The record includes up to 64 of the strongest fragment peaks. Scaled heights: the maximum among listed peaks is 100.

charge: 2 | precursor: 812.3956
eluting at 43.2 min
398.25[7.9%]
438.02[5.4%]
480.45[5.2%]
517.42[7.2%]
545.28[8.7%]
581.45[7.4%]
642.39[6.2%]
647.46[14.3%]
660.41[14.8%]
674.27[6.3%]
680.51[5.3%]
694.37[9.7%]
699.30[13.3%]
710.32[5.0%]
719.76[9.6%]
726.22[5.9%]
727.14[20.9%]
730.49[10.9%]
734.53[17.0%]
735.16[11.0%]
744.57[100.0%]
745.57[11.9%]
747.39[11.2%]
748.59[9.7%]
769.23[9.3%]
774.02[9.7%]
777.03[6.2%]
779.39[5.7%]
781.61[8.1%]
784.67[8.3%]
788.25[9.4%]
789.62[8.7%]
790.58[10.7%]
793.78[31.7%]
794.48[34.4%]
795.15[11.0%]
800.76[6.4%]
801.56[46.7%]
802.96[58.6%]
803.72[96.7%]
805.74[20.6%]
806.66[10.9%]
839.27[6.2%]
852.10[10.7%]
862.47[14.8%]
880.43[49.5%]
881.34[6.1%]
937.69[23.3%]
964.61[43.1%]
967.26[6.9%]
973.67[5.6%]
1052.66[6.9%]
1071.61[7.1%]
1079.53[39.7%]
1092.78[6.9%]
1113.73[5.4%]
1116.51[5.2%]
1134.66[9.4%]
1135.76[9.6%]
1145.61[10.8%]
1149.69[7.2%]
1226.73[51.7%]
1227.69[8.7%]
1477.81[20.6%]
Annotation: 398.25 = b5; 517.42 = a6; 545.28 = b6; 642.39 = b7-H2O; 647.46 = y6; 660.41 = b7; 699.30 = y13++; 734.53 = y14++; 744.57 = y7; 745.57 = y7 13C; 801.56 = y8; 803.72 = p-H2O++; 862.47 = b9-H2O; 880.43 = b9; 881.34 = b9 13C; 964.61 = y9; 1079.53 = y10; 1113.73 = b12-H2O; 1226.73 = y11; 1227.69 = y11 13C; 1477.81 = b15
Peptide candidates: {"GVAGLFDYGPPGC[Carbamidomethyl]SVK": "secure"}
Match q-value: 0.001
Precursor neutral mass: 1622.777 Da

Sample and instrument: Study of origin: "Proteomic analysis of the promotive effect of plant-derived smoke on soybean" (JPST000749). Recorded for this sample: organism: Glycine max (soybean). Peptides were generated by digestion with trypsin. Spectrometer: LTQ Orbitrap. Fragment tolerance: 0.5 m/z.